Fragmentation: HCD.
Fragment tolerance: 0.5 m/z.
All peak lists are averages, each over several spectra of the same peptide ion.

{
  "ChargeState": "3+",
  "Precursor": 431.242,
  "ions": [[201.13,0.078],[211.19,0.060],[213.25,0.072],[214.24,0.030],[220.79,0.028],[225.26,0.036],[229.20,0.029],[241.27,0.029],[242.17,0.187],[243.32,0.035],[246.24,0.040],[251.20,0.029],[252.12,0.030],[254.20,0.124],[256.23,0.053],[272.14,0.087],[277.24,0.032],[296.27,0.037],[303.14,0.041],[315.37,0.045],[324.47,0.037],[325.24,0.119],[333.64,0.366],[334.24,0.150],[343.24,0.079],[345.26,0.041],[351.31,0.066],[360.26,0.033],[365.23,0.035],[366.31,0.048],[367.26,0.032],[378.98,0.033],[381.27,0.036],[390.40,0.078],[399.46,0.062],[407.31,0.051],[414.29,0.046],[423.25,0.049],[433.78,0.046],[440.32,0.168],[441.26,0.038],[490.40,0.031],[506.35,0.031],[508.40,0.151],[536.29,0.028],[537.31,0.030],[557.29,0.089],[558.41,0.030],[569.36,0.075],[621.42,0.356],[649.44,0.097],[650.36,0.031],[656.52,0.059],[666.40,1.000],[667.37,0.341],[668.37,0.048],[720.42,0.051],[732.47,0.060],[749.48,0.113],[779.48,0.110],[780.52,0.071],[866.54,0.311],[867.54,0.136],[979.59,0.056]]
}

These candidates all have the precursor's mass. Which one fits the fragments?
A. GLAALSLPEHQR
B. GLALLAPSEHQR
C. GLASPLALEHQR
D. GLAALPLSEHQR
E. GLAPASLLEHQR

Option A.

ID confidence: 99%
Peak assignments: 242.17: b3 | 303.14: y2 | 333.64: y5^2 | 390.40: y6^2 | 423.25: y3-NH3 | 433.78: y7^2 | 440.32: y3 | 441.26: y3 13C | 490.40: y8^2 | 569.36: y4 | 649.44: y5-NH3 | 650.36: y5-NH3 13C | 666.40: y5 | 667.37: y5 13C | 779.48: y6 | 780.52: y6 13C | 866.54: y7 | 867.54: y7 13C | 979.59: y8